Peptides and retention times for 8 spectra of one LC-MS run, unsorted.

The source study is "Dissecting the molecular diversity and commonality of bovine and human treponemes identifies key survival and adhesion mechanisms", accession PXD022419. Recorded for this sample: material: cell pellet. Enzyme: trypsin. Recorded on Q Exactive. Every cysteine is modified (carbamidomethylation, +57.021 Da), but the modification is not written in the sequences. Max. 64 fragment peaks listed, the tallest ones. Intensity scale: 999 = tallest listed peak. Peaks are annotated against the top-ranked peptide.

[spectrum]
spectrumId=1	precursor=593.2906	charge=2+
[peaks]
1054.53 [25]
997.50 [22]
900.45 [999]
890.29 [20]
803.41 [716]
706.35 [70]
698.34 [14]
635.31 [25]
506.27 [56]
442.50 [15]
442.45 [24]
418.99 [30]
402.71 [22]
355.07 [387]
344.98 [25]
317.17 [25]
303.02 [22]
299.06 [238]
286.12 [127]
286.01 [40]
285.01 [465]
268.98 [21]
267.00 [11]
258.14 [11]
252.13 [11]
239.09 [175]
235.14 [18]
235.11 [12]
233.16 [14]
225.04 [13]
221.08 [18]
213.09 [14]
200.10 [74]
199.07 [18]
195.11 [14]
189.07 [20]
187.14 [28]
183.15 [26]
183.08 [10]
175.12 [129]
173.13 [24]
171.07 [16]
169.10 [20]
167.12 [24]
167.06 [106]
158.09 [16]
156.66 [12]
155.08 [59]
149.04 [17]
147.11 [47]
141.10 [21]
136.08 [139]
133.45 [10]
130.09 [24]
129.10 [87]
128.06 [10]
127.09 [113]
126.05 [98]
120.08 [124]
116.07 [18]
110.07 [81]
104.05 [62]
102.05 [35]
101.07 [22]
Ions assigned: y1 +R at 175.12, y4 +SML at 506.27, y5 +E at 635.31, y6 +A at 706.35, y7 +P at 803.41, y8 +P at 900.45, y9 +P at 997.50, y10 +G at 1054.53, b2 +MG at 189.07, b3 +P at 286.12, y1-NH3 at 158.09, int(GP-CO) at 127.09, int(PA-CO) at 141.10, int(GP) at 155.08, int(PP-CO) at 167.12, int(PA) at 169.10, int(PP) at 195.11, int(GPP) at 252.13, Imm-E at 102.05, Imm-M at 104.05
What it could be:
1) MGPPPAESMLR (99%)
Recorded at 45.7 min

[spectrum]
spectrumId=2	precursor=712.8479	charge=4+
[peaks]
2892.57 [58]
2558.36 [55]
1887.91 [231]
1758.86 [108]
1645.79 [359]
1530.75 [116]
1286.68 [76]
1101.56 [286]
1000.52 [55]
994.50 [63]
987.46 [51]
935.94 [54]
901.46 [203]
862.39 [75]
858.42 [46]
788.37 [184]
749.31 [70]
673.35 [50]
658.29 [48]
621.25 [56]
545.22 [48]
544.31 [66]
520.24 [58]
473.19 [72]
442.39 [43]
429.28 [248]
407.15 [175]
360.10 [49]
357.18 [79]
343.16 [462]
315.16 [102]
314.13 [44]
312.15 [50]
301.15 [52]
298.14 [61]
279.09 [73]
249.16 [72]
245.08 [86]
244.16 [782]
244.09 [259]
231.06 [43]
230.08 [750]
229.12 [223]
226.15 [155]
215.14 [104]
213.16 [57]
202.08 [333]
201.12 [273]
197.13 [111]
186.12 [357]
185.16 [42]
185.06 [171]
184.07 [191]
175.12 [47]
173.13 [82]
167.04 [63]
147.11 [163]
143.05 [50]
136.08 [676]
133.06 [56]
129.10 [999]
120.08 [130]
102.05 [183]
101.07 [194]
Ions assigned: y1 +K at 147.11, y2 +P at 244.16, y4 +GK at 429.28, y5 +N(deam) at 544.31, y6 +E at 673.35, y7 +D at 788.37, y8 +L at 901.46, y9 +V at 1000.52, y10 +T at 1101.56, y12 +GK at 1286.68, y14 +DE at 1530.75, y15 +D at 1645.79, y16 +L at 1758.86, y17 +E at 1887.91, b2 +ND at 230.08, b3 +I at 343.16, b5 +YD at 621.25, b6 +Q at 749.31, b7 +L at 862.39, y1-H2O at 129.10, y2-H2O at 226.15, y17-NH3 2+ at 935.94, a2 at 202.08, a3 at 315.16, int(TV-CO) at 173.13, int(LV-CO) at 185.16, int(GK) at 186.12, int(TV) at 201.12, int(LV) at 213.16, int(DI) at 229.12, int(DD) at 231.06, int(DQ) at 244.09, int(DE) at 245.08, int(YD) at 279.09, int(N(deam)GK) at 301.15, int(DQL) at 357.18, int(DDE) at 360.10, int(YDQ) at 407.15, int(ELDD) at 473.19, int(IYDQ) at 520.24, Imm-Q at 101.07, Imm-E at 102.05, Imm-Y at 136.08
What it could be:
1) NDIYDQLVELDDEGKTVLDEN(deam)GKPK (99%)
Recorded at 70.7 min

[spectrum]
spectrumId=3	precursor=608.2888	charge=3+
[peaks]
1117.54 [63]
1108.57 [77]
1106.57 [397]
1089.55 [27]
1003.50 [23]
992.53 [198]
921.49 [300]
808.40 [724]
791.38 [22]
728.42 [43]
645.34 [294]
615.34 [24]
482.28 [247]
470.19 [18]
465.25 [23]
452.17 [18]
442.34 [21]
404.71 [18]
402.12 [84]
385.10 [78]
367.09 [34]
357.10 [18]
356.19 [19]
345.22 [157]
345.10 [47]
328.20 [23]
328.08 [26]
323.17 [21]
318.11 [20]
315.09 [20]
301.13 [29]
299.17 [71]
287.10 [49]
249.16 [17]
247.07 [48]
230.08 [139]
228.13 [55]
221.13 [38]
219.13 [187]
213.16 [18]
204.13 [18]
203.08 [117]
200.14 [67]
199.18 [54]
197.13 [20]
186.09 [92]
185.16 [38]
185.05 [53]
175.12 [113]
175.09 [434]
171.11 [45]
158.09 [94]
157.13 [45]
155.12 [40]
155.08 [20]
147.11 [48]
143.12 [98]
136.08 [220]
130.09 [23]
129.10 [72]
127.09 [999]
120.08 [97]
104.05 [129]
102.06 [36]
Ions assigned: y1 +R at 175.12, y3 +GL at 345.22, y4 +H at 482.28, y5 +Y at 645.34, y5 2+ at 323.17, y6 +Y at 808.40, y6 2+ at 404.71, y7 +I at 921.49, y8 +A at 992.53, y9 +N at 1106.57, b2 +AM at 203.08, b3 +D at 318.11, y1-NH3 at 158.09, y3-NH3 at 328.20, y4-NH3 at 465.25, y6-NH3 at 791.38, y9-NH3 at 1089.55, a2 at 175.09, int(GI-CO) at 143.12, int(GI) at 171.11, int(NA) at 186.09, int(IN-CO) at 200.14, int(IN) at 228.13, int(DN) at 230.08, int(MD) at 247.07, int(NDG) at 287.10, int(INA) at 299.17, int(YH) at 301.13, int(DND) at 345.10, int(GINA) at 356.19, int(DNDG) at 402.12, Imm-M at 104.05, Imm-Y at 136.08
What it could be:
1) AMDNDGINAIYYHGLR (99%)
Recorded at 52.6 min

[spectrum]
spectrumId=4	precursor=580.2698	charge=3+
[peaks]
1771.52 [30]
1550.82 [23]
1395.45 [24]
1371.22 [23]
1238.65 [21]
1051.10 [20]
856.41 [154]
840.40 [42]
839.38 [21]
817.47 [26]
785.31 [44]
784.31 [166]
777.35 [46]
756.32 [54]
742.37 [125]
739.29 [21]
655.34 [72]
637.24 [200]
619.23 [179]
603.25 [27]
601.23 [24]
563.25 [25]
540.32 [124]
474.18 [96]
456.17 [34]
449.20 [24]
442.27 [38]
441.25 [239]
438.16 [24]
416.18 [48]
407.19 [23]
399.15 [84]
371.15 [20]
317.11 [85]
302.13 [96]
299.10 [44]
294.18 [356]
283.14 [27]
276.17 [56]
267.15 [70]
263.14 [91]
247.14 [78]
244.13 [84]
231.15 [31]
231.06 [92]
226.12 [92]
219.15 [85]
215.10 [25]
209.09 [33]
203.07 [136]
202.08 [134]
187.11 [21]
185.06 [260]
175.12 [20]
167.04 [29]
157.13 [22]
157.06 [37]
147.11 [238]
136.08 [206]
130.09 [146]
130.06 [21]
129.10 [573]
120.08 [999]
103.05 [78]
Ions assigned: y1 +K at 147.11, y2 +F at 294.18, y3 +F at 441.25, y4 +V at 540.32, y5 +D at 655.34, y6 +S at 742.37, y7 +N at 856.41, b2 +N(deam)D at 231.06, b4 +DK at 474.18, b5 +Y at 637.24, b6 +F at 784.31, y1-H2O at 129.10, y1-NH3 at 130.09, y2-H2O at 276.17, y7-NH3 at 839.38, b4-H2O at 456.17, b5-H2O at 619.23, a2 at 203.07, a6 at 756.32, int(DV-CO) at 187.11, int(NS) at 202.08, int(DV) at 215.10, int(FV-CO) at 219.15, int(DK) at 244.13, int(FV) at 247.14, int(NSD-H2O) at 299.10, int(SDV) at 302.13, int(NSD) at 317.11, int(DKY) at 407.19, int(VNSD) at 416.18, int(SDVF) at 449.20, Imm-F at 120.08, Imm-Y at 136.08
What it could be:
1) N(deam)DDKYFVNSDVFFK (99%)
Recorded at 64.1 min

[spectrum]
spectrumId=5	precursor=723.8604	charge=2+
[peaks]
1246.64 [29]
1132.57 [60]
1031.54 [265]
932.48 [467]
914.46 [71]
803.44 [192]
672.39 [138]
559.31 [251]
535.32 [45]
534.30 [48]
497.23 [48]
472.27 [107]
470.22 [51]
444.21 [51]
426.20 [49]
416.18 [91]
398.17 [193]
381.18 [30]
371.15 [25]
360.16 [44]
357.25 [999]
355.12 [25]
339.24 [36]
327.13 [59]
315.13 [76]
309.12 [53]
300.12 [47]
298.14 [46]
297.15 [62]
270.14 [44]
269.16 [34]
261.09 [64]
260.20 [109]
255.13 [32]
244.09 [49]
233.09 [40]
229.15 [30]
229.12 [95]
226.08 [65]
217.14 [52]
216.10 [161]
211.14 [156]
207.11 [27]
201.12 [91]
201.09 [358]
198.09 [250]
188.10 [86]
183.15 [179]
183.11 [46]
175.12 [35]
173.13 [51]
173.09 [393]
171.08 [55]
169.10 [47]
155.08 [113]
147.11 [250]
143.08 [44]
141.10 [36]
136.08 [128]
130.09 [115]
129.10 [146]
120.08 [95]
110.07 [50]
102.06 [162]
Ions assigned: y1 +K at 147.11, y2 +L at 260.20, y3 +P at 357.25, y4 +D at 472.27, y5 +S at 559.31, y6 +I at 672.39, y7 +M at 803.44, y8 +E at 932.48, y9 +V at 1031.54, y11 +NT at 1246.64, b2 +AE at 201.09, b3 +N at 315.13, b4 +T at 416.18, y1-H2O at 129.10, y1-NH3 at 130.09, y3-H2O at 339.24, y8-H2O at 914.46, b4-H2O at 398.17, b5-H2O at 497.23, a2 at 173.09, int(TV-CO) at 173.13, int(TV-H2O) at 183.11, int(PL-CO) at 183.15, int(NT-CO) at 188.10, int(NT-H2O) at 198.09, int(TV) at 201.12, int(PL) at 211.14, int(NT) at 216.10, int(EN-H2O) at 226.08, int(VE) at 229.12, int(EM-CO) at 233.09, int(EN) at 244.09, int(EM) at 261.09, int(SDP) at 300.12, int(VEM) at 360.16, int(ENTV) at 444.21, Imm-E at 102.06
What it could be:
1) AENTVEMISDPLK (99%)
Recorded at 55.2 min

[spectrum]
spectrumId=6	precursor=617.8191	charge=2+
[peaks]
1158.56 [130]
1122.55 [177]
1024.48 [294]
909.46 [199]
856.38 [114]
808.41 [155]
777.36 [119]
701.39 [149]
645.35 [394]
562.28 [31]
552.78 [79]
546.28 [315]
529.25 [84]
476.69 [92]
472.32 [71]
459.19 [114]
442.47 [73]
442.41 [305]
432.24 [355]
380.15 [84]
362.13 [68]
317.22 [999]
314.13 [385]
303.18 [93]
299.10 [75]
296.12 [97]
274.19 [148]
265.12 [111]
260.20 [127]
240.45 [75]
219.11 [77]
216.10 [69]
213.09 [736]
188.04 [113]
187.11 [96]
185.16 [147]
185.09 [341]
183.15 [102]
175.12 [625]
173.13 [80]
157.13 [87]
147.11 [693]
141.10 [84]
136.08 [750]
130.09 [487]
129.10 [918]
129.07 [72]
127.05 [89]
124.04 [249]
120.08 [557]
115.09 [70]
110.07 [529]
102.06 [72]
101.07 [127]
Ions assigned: y1 +K at 147.11, y2 +I at 260.20, y3 +G at 317.22, y4 +N(deam) at 432.24, y5 +N at 546.28, y6 +V at 645.35, y7 +Y at 808.41, y8 +T at 909.46, y9 +D at 1024.48, y1-H2O at 129.10, y1-NH3 at 130.09, y5-NH3 at 529.25, a2 at 183.15, int(PDT-H2O) at 296.12, int(PDT) at 314.13, Imm-Y at 136.08
What it could be:
1) LPDTYVNN(deam)GIK (99%)
Recorded at 44.6 min

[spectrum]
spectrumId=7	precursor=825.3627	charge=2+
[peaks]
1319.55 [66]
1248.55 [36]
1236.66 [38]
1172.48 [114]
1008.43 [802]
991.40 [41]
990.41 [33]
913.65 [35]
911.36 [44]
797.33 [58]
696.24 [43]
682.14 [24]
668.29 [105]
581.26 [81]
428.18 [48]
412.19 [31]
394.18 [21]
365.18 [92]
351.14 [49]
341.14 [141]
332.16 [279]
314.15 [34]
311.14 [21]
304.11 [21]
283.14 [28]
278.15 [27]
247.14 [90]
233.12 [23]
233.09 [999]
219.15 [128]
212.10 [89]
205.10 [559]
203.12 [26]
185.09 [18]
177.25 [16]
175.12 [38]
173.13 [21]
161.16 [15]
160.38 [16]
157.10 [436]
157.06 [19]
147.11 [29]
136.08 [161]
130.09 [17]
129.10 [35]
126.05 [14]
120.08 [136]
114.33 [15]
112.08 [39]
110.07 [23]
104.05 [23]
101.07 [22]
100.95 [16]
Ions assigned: y1 +K at 147.11, y2 +M at 278.15, y3 +S at 365.18, y5 +SE at 581.26, y6 +S at 668.29, y7 +E at 797.33, y8 +N at 911.36, y9 +P at 1008.43, b2 +TM at 233.09, b3 +V at 332.16, y1-H2O at 129.10, y1-NH3 at 130.09, y9-H2O at 990.41, y9-NH3 at 991.40, b3-H2O at 314.15, a2 at 205.10, int(PN) at 212.10, int(VF-CO) at 219.15, int(VF) at 247.14, int(FY-CO) at 283.14, int(ESS) at 304.11, int(FY) at 311.14, int(PNE) at 341.14, int(PNES) at 428.18, Imm-M at 104.05, Imm-F at 120.08, Imm-Y at 136.08
What it could be:
1) TMVFYPNESSESMK (99%)
Recorded at 50.0 min

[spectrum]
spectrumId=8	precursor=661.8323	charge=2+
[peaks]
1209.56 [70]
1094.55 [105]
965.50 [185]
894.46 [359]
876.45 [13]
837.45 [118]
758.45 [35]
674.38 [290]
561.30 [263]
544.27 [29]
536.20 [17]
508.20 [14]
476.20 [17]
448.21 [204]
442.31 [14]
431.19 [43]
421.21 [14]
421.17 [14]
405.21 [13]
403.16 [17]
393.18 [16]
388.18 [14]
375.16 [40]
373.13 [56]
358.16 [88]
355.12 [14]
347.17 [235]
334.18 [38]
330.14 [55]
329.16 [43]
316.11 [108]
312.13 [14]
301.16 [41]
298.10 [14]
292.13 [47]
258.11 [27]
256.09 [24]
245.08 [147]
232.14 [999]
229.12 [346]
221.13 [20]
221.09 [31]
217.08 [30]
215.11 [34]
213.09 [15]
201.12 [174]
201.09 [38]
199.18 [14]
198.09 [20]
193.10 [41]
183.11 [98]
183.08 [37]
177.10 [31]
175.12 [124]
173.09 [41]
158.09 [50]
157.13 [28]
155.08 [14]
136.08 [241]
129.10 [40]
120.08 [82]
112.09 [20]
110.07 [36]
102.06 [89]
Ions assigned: y1 +R at 175.12, y2 +G at 232.14, y3 +N(deam) at 347.17, y4 +T at 448.21, y5 +I at 561.30, y6 +I at 674.38, y7 +Y at 837.45, y8 +G at 894.46, y9 +A at 965.50, y10 +E at 1094.55, y11 +D at 1209.56, b2 +LD at 229.12, b3 +E at 358.16, y1-NH3 at 158.09, y2-NH3 at 215.11, y3-H2O at 329.16, y3-NH3 at 330.14, y4-NH3 at 431.19, y5-NH3 at 544.27, y8-H2O at 876.45, a2 at 201.12, int(EA-CO) at 173.09, int(EA-H2O) at 183.08, int(GY-CO) at 193.10, int(EA) at 201.09, int(TN(deam)) at 217.08, int(GY) at 221.09, int(DE) at 245.08, int(EAG) at 258.11, int(AGY) at 292.13, int(DEA-H2O) at 298.10, int(DEA) at 316.11, int(GYI) at 334.18, int(DEAG) at 373.13, int(AGYI) at 405.21, int(EAGY) at 421.17, Imm-E at 102.06, Imm-R-NH3 at 112.09, Imm-Y at 136.08
What it could be:
1) LDEAGYIITN(deam)GR (99%)
Recorded at 49.7 min